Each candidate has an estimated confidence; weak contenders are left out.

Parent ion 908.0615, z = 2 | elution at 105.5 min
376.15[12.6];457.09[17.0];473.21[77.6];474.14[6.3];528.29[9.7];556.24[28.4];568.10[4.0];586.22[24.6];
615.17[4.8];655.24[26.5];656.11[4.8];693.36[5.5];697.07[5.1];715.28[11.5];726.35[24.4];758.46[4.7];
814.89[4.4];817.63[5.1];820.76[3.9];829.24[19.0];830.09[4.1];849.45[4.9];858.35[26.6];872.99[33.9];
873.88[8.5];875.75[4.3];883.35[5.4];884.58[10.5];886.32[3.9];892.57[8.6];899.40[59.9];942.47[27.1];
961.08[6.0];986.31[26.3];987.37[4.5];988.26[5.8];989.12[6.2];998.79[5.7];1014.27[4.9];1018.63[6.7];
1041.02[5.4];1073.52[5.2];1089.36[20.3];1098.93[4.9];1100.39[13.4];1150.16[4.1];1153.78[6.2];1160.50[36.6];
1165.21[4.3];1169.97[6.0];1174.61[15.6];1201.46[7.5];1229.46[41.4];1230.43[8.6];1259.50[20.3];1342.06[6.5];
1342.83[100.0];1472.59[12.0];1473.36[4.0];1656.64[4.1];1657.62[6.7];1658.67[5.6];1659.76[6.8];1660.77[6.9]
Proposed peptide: [TMT6plex]-LNVVAFLNELPK[TMT6plex] [almost certain]
Mods: a TMT 6/10/11-plex tag on the N-terminus and a TMT 6/10/11-plex tag on K12
Molecular formula: C80[13C]8H145N17[15N]2O21
Calculated mass: 1814.1072 Da
Share of listed intensity explained: 64%
Source protein: Nuclear RNA export factor 1 (Nxf1, Q99JX7)
Protein positions: 459-470
Taxon: Mus musculus
Neutral mass: 1814.108 Da
Labelled peaks: b10 at 1342.83 | y2 at 473.21 | b9 at 1229.46 | y8 at 1160.50 | b3 at 556.24 | y6 at 942.47 | b4 at 655.24 | b7 at 986.31 | y3 at 586.22 | b5 at 726.35 | y7 at 1089.36 | y9 at 1259.50 | y5 at 829.24 | b2 at 457.09 | b8 at 1100.39 | y1 at 376.15 | y11 at 1472.59 | y4 at 715.28 | a3 at 528.29 | b9 iso1 at 1230.43 | a9 at 1201.46 | y2 iso1 at 474.14 | b4 iso1 at 656.11 | b7 iso1 at 987.37 | y5 iso1 at 830.09 | y3-H2O at 568.10

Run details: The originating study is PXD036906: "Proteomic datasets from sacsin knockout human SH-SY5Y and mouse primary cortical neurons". Organism: Mus musculus. Proteolysis was carried out with trypsin. Method used for fragmentation: CID. The fragment scans are low resolution (about ±0.5 m/z).